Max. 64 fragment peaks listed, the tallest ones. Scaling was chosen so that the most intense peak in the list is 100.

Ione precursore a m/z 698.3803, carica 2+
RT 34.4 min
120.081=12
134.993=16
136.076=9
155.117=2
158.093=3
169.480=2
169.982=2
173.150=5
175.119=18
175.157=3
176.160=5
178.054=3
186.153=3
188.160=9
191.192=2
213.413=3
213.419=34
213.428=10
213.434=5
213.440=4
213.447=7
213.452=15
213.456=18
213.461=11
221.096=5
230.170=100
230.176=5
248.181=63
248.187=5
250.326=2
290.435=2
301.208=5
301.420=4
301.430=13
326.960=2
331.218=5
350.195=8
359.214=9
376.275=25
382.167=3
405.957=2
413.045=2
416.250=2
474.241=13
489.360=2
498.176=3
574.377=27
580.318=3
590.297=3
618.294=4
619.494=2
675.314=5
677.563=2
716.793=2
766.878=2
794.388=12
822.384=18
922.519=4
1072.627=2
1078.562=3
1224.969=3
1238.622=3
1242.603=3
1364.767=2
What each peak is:
376.275	y1
574.377	y3
922.519	y7
359.214	b1
474.241	b2
618.294	b4
675.314	b5
822.384	b6
331.218	a1
590.297	a4
794.388	a6
120.081	imm F
230.170	cleaved tag
Suggested sequence: (tmt)-EDGSGFPTK(tmt)
Certainty: confident, 98%
Close rivals: none close
Calculated monoisotopic mass: 1394.7447 Da | Share of listed intensity explained: 41% | Taxon: Mus musculus | Measured neutral mass: 1394.746 Da | Stretches of unproven order: G3-S4, P7-T8

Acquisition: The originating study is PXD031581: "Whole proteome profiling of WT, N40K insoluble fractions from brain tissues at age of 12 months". Species: Mus musculus. Sample conditions: run type: fraction series; material: hippocampus; time: 12 months of age; extract: RIPA-insoluble fraction (8 M urea, 2% SDS); tmt mix: wild type and N40K transgenic; fraction: 33. The protein sample was treated with trypsin for digestion. Instrument: Q Exactive HF; fragmentation: HCD.